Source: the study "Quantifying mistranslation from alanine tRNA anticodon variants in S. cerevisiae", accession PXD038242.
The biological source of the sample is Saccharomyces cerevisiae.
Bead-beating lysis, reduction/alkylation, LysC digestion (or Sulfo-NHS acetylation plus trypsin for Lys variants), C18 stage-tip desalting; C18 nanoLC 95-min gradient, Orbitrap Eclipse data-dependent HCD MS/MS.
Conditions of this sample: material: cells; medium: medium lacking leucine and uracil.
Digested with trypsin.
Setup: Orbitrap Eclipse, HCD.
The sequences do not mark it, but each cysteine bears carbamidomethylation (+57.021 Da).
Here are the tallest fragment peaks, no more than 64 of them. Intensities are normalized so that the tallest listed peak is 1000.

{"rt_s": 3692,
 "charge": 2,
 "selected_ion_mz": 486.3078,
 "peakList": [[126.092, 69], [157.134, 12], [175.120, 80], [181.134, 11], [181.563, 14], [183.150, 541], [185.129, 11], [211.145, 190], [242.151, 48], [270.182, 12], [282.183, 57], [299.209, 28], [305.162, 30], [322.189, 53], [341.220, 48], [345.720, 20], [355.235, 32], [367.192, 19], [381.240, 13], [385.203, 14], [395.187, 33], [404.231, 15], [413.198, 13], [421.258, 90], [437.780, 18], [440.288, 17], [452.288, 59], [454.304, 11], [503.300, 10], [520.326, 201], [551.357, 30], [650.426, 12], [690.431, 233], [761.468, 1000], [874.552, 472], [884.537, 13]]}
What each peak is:
175.120 → y1+
322.189 → y2+
421.258 → y3+
520.326 → y4+
690.431 → y5+
345.720 → y5++
761.468 → y6+
381.240 → y6++
874.552 → y7+
437.780 → y7++
211.145 → b2+
282.183 → b3+
452.288 → b4+
551.357 → b5+
650.426 → b6+
305.162 → y2-NH3+
404.231 → y3-NH3+
503.300 → y4-NH3+
183.150 → a2+
157.134 → int(LA-CO)
185.129 → int(LA)
242.151 → int(AK[+42.0106])
270.182 → int(K[+42.0106]V)
341.220 → int(AK[+42.0106]V)
355.235 → int(LAK[+42.0106])
440.288 → int(AK[+42.0106]VV)
454.304 → int(LAK[+42.0106]V)
126.092 → imm K(ac)-NH3
Likeliest peptide: PLAK[+42.0106]VVFR
Probability correct: 0.99
Modifications: acetylation on K4
Calculated mass: 970.5964 Da
Matched intensity: 96%
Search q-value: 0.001
From protein: Large ribosomal subunit protein uL2B (RPL2B, P0CX46)
Species: Saccharomyces cerevisiae
Neutral mass: 970.601 Da
Cleavage: one end was not made by the enzyme